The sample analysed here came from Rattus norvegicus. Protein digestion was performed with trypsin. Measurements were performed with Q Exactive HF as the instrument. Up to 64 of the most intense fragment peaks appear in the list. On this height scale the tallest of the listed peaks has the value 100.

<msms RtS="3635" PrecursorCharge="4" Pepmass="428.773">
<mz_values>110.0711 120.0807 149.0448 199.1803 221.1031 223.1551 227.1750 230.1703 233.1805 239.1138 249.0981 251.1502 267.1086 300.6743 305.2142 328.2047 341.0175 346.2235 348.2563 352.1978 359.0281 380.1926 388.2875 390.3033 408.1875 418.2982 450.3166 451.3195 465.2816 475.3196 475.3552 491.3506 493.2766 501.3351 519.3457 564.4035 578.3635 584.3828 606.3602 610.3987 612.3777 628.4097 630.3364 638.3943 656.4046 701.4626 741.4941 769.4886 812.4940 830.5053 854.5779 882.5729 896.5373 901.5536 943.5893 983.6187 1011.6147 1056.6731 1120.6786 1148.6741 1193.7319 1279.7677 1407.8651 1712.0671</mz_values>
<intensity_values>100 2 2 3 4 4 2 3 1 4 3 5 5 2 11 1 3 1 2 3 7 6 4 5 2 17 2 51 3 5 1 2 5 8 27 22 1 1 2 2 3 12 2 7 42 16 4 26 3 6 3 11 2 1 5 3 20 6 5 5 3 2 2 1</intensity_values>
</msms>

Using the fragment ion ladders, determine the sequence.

Precursor (4+) at m/z 428.773: neutral mass 1711.063 Da.

y ladder from the C-terminus, baseline water + proton = 19.018:
y1 451.3195: +432.3017 = K(+304.21)
y2 564.4035: +113.0840 = L/I
y3 701.4626: +137.0591 = H
y4 830.5053: +129.0427 = E
y5 943.5893: +113.0840 = L/I
y6 1056.6731: +113.0838 = L/I
y7 1193.7319: +137.0588 = H
Difference between MH+ and the last y ion: 518.34 = a gap that could be L/I + T, after taking off the terminal +304.21

b series read N-terminus first; origin at a proton (1.007):
b1 418.2982: +417.2909 = L/I with the terminal +304.21
b2 519.3457: +101.0475 = T
b3 656.4046: +137.0589 = H
b4 769.4886: +113.0840 = L/I
b5 882.5729: +113.0843 = L/I
b6 1011.6147: +129.0418 = E
b7 1148.6741: +137.0594 = H
Step from the final b ion to the whole peptide (MH+ - H2O): 545.39 = a gap that could be K(+304.21) + L/I

With a calculated mass of 1711.064 Da, [TMTpro]-LTHLIEHLK[TMTpro] is the matched peptide. Caveat: nothing in these steps tells L from I.

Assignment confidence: high, 99%
Peak identities:
  110.0711 immonium H
  199.1803 internal-LI-CO
  221.1031 internal-TH-H2O
  223.1551 internal-HL-CO
  227.1750 internal-LI
  239.1138 internal-TH
  249.0981 internal-EH-H2O
  251.1502 internal-HL
  267.1086 internal-EH
  305.2142 whole tag
  352.1978 internal-THL
  380.1926 internal-IEH
  390.3033 a1
  418.2982 b1
  451.3195 y1
  465.2816 internal-THLI
  491.3506 a2
  493.2766 internal-HLIE
  501.3351 b2-H2O
  519.3457 b2
  564.4035 y2
  628.4097 a3
  638.3943 b3-H2O
  656.4046 b3
  701.4626 y3
  741.4941 a4
  769.4886 b4
  812.4940 y4-H2O
  830.5053 y4
  854.5779 a5
  882.5729 b5
  943.5893 y5
  983.6187 a6
  1011.6147 b6
  1056.6731 y6
  1120.6786 a7
  1148.6741 b7
  1193.7319 y7
  1712.0671 prec